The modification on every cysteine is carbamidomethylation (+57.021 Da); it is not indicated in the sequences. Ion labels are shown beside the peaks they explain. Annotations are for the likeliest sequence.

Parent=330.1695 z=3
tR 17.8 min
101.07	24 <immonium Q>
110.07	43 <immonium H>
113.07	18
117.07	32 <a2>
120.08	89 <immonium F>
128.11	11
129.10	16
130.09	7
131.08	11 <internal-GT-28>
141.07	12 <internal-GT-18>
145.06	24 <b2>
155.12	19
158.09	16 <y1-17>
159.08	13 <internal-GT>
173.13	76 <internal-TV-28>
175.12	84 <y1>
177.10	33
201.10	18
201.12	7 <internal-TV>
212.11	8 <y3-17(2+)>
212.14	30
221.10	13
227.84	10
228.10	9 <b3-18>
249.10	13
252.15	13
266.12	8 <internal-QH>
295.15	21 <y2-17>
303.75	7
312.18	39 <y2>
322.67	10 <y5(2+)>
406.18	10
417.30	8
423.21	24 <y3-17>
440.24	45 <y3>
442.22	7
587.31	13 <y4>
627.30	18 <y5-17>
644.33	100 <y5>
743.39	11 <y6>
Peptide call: SGTVGFQHR (confidence 0.99)
Calculated mass: 987.4886 Da | Precursor error: -2.0 ppm | Backbone bonds with an ion: 7 of 8 | Protein's organism: Drosophila melanogaster | Order taken from the database: S1-G2

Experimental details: Sampled organism(s): Drosophila melanogaster. Pull-down of protein complexes from Drosophila adult head lysates with GFP-Trap agarose or GST antibody plus Protein A/G agarose; trypsin digestion; LC-MS/MS on Q Exactive; searched against UniProt Drosophila proteins. Digest: trypsin. For these measurements the instrument was Q Exactive and fragmentation was done by HCD.